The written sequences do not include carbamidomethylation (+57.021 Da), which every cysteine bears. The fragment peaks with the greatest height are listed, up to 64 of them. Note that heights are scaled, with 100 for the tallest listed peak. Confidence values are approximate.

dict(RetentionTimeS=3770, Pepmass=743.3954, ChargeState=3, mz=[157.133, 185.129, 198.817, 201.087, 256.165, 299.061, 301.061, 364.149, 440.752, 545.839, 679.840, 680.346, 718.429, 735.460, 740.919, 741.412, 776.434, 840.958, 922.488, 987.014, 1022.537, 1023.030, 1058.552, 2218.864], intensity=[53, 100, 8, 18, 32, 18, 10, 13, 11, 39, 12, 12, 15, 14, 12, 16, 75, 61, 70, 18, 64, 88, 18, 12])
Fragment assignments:
* 735.46 = y6
* 545.84 = y9++ +LIE
* 740.92 = y12++ +FQD
* 776.43 = y13++ +A
* 840.96 = y14++ +E
* 922.49 = y15++ +Y
* 987.01 = y16++ +E
* 1022.54 = y17++ +A
* 185.13 = b2 +LA
* 256.17 = b3 +A
* 718.43 = y6-NH3
* 157.13 = a2
* 201.09 = internal AE
* 364.15 = internal AEY
* 1023.03 = y17++ isotope
Call: LAAEYEAFQDLIEPLPRPR, probability 90%
Molecular formula: C102H158N26O30 | Precursor error: +0.3 ppm | Cleavages seen: 8 of 18 | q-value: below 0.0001 | Measured neutral mass: 2227.164 Da

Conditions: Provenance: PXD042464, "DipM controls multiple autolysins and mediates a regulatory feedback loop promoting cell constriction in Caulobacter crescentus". The biological material was derived from Caulobacter vibrioides. Experimental condition: strain: NA1000 derivative; material: cells; extract: anti-FLAG co-immunoprecipitation after formaldehyde crosslinking. Enzyme: trypsin. Acquisition details: instrument Q Exactive Plus, fragmentation HCD.